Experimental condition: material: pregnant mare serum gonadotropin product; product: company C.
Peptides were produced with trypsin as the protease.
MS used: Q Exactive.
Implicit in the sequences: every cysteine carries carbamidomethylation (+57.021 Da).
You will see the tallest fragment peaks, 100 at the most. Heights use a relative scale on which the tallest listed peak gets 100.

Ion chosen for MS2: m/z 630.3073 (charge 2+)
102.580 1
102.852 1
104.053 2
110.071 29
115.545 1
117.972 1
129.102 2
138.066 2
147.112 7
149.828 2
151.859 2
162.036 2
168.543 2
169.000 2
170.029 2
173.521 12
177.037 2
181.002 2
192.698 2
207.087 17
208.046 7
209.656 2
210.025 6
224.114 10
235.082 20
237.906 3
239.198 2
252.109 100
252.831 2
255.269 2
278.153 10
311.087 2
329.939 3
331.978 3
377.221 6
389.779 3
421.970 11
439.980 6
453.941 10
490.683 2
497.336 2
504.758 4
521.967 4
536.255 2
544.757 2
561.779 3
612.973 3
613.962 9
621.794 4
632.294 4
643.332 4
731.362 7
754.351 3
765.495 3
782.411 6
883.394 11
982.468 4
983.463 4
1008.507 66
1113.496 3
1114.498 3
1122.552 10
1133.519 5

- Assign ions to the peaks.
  {"147.112": "y1", "278.153": "y2", "377.221": "y3", "782.411": "y6", "1008.507": "y8", "504.758": "y8^2", "1122.552": "y9", "561.779": "y9^2", "252.109": "b2", "754.351": "b6", "883.394": "b7", "982.468": "b8", "1113.496": "b9", "129.102": "y1-H2O", "235.082": "b2-NH3", "224.114": "a2", "621.794": "precursor-NH3^2", "632.294": "int. PEYLE", "731.362": "int. PEYLEV", "104.053": "imm(M)", "110.071": "imm(H)", "983.463": "b8+i", "1114.498": "b9+i"}

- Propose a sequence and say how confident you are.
  HNPEYLEVMK
Confidence: very strong, 99%

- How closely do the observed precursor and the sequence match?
  Computed m/z 630.3081, giving -1.2 ppm error.

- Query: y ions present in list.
  y1, y2, y3, y6, y8 and y9.